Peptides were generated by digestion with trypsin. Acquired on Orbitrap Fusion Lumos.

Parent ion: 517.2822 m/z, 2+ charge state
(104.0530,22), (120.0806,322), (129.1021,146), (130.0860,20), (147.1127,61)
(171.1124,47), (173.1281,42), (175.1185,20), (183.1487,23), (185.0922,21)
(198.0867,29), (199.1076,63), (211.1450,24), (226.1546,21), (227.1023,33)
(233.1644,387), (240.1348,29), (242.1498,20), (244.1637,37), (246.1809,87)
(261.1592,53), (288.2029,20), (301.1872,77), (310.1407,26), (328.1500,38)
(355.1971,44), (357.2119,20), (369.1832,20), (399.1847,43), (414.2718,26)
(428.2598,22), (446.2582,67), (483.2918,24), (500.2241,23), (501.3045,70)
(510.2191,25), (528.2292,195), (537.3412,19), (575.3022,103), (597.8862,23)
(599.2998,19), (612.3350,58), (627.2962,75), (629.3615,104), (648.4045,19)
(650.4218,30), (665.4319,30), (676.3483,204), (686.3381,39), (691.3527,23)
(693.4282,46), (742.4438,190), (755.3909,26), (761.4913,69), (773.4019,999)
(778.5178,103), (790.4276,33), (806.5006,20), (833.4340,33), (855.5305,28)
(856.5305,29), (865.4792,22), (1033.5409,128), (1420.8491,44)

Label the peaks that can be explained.
immonium F 120.0806, y1-H2O 129.1021, y1-NH3 130.0860, y1 147.1127, PT-CO internal 171.1124, LP-CO internal 183.1487, PT internal 199.1076, LP internal 211.1450, a2 233.1644, y2 246.1809, b2 261.1592, PTE-H2O internal 310.1407, PTE internal 328.1500, y3-H2O 357.2119, PTEA internal 399.1847, y4 446.2582, PTEAE internal 528.2292, y5 575.3022, PTEAEV internal 627.2962, y6 676.3483, y7-H2O 755.3909, y7 773.4019

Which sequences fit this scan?
FLPTEAEVK [almost certain]

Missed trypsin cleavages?
No, none.

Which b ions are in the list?
b2.

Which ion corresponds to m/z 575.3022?
Assignment for m/z 575.3022: y5, i.e. the last 5 residues (EAEVK), charge 1+.

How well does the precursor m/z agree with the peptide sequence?
The theoretical value, m/z 517.2819, yields a relative error of +0.7 ppm.